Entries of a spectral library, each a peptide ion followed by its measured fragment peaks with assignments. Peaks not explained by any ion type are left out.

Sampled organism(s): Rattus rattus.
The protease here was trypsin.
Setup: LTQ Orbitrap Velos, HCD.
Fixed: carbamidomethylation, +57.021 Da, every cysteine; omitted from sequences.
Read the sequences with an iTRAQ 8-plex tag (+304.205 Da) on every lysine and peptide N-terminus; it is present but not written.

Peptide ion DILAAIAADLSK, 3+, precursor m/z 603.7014
143.081 | 2% [int AA]
157.134 | 3% [int LA-CO]
185.128 | 5% [int LA]
201.124 | 4% [int LS]
256.166 | 4% [int LAA]
258.108 | 9% [int AAD]
305.209 | 3% [whole tag]
316.150 | 2% [int DLS]
371.192 | 4% [int IAAD]
420.236 | 9% [b1]
520.333 | 2% [y2-H2O]
533.321 | 14% [b2]
538.346 | 60% [y2]
633.420 | 1% [y3-H2O]
646.405 | 23% [b3]
651.431 | 18% [y3]
717.442 | 40% [b4]
748.450 | 2% [y4-H2O]
760.484 | 2% [a5]
766.459 | 22% [y4]
788.479 | 100% [b5]
819.483 | 2% [y5-H2O]
837.495 | 19% [y5]
873.566 | 1% [a6]
890.518 | 2% [y6-H2O]
901.563 | 19% [b6]
908.532 | 13% [y6]
972.599 | 7% [b7]
1021.617 | 1% [y7]
1043.639 | 2% [b8]
1158.663 | 11% [b9]
Confidence in the match: firm

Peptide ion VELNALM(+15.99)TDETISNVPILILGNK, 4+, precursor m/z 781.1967
305.210 | 5% [whole tag]
324.228 | 17% [int PIL]
346.127 | 4% [int TDE]
368.235 | 5% [y4++]
404.278 | 9% [b1]
451.315 | 14% [y1]
533.321 | 6% [b2]
565.358 | 20% [y2]
586.390 | 9% [y8++]
586.889 | 10% [y8++ isotope]
605.352 | 6% [y3-NH3]
622.379 | 100% [y3]
646.404 | 7% [b3]
735.464 | 36% [y4]
831.483 | 24% [b5]
848.551 | 13% [y5]
944.572 | 24% [b6]
961.635 | 5% [y6]
1091.609 | 14% [b7]
1171.768 | 20% [y8]
Confidence in the match: firm

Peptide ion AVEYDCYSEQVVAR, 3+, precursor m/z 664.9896
101.071 | 7% [Q immonium]
102.055 | 7% [E immonium]
133.043 | 16% [C(cam) immonium]
136.076 | 100% [Y immonium]
158.092 | 8% [y1-NH3]
175.119 | 33% [y1]
189.087 | 4% [int SE-CO]
199.071 | 3% [int SE-H2O]
200.139 | 4% [int QV-CO]
217.082 | 8% [int SE]
228.135 | 3% [int QV]
229.130 | 6% [y2-NH3]
233.092 | 3% [int YS-H2O]
240.098 | 4% [int EQ-H2O]
246.156 | 12% [y2]
251.102 | 3% [int YS]
258.109 | 5% [int EQ]
276.064 | 4% [int DC]
279.097 | 7% [int YD]
305.209 | 7% [whole tag]
328.199 | 3% [y3-NH3]
345.140 | 11% [int SEQ]
345.224 | 12% [y3]
348.253 | 4% [a1]
376.247 | 64% [b1]
444.204 | 4% [int SEQV]
444.293 | 10% [y4]
447.320 | 8% [a2]
475.315 | 31% [b2]
555.324 | 5% [y5-NH3]
572.351 | 15% [y5]
576.360 | 4% [a3]
604.357 | 41% [b3]
701.394 | 10% [y6]
767.416 | 5% [b4]
771.406 | 3% [y7-NH3]
788.425 | 23% [y7]
882.444 | 12% [b5]
951.479 | 14% [y8]
1042.476 | 5% [b6]
1205.526 | 3% [b7]
Confidence in the match: firm